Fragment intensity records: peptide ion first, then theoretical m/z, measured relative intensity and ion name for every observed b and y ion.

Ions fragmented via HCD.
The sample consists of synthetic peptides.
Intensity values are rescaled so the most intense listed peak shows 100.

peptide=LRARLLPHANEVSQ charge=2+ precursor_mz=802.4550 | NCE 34
147.076 33 y1+
234.108 5 y2+
270.192 7 b2+
479.309 28 b8++
497.331 6 b4+
514.827 21 b9++
571.849 24 b10++
636.370 100 b11++
685.904 22 b12++
723.499 13 b6+
729.420 12 b13++
881.411 23 y8+
1334.718 15 y12+

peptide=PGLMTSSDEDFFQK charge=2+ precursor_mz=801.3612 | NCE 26
147.113 17 y1+
155.081 48 b2+
268.166 100 b3+
275.171 18 y2+
399.206 43 b4+
422.240 21 y3+
500.254 18 b5+
569.308 32 y4+
587.286 9 b6+
667.782 3 y11++
674.318 3 b7+
684.335 13 y5+
724.324 3 y12++
752.835 1 y13++
789.345 16 b8+
813.378 19 y6+
918.387 5 b9+
928.405 21 y7+
1015.437 41 y8+
1033.414 26 b10+
1102.469 69 y9+
1180.483 13 b11+
1203.516 96 y10+
1327.551 7 b12+
1334.557 47 y11+
1447.641 7 y12+
1455.610 3 b13+
1504.662 11 y13+

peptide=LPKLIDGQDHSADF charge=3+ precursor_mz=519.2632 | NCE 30
166.086 94 y1+
211.144 13 b2+
281.113 23 y2+
339.239 30 b3+
340.721 4 b6++
452.323 30 b4+
559.304 7 b10++
565.407 10 b5+
576.241 4 y5+
602.820 13 b11++
638.338 13 b12++
680.434 11 b6+
691.268 8 y6+
695.852 100 b13++
721.849 48 y13++
876.348 10 y8+
980.541 4 b9+
991.375 7 y9+
1104.459 6 y10+
1217.543 8 y11+